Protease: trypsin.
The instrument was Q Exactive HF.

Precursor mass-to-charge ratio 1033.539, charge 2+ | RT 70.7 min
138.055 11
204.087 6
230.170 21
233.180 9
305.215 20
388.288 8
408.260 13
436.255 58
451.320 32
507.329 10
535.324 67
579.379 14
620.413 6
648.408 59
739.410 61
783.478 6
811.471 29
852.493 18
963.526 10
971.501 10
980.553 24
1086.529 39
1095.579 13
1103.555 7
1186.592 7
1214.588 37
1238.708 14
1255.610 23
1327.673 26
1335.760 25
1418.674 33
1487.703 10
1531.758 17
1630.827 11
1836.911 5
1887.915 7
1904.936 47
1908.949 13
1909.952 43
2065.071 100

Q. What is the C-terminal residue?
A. Residue: lysine (K).

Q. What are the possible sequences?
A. [TMTpro]-MVIYC[Carbamidomethyl]DQIC[Carbamidomethyl]QK[TMTpro]
Conf.: firm
Runners-up: none

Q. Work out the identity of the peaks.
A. 305.215: cleaved tag | 408.260: a1 | 436.255: b1 | 451.320: y1 | 507.329: a2 | 535.324: b2 | 579.379: y2 | 620.413: a3 | 648.408: b3 | 739.410: y3 | 783.478: a4 | 811.471: b4 | 852.493: y4 | 963.526: y5-NH3 | 971.501: b5 | 980.553: y5 | 1086.529: b6 | 1095.579: y6 | 1186.592: a7 | 1214.588: b7 | 1255.610: y7 | 1327.673: b8 | 1418.674: y8 | 1487.703: b9 | 1531.758: y9 | 1630.827: y10

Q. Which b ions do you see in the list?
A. b1, b2, b3, b4, b5, b6, b7, b8 and b9.